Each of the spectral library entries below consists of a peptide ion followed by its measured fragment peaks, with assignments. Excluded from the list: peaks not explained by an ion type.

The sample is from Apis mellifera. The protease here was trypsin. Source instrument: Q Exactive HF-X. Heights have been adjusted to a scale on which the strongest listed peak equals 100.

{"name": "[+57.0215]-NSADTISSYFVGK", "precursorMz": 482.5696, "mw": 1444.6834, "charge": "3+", "mz": [120.081, 129.102, 130.086, 136.076, 147.113, 172.072, 186.124, 204.134, 241.094, 259.104, 288.119, 303.202, 320.124, 338.135, 445.167, 450.270, 528.205, 546.215, 613.337, 700.367, 787.397], "i": [32, 49, 47, 70, 51, 10, 16, 78, 28, 30, 18, 59, 24, 29, 28, 50, 36, 52, 30, 48, 100], "annotation": ["Imm-F", "y1-H2O+", "y1-NH3+", "Imm-Y", "y1+", "b1+", "y2-H2O+", "y2+", "b2-H2O+", "b2+", "int ADT", "y3+", "int SSY-H2O", "int SSY", "b4+", "y4+", "b5-H2O+", "b5+", "y5+", "y6+", "y7+"]}
Probability correct: 0.90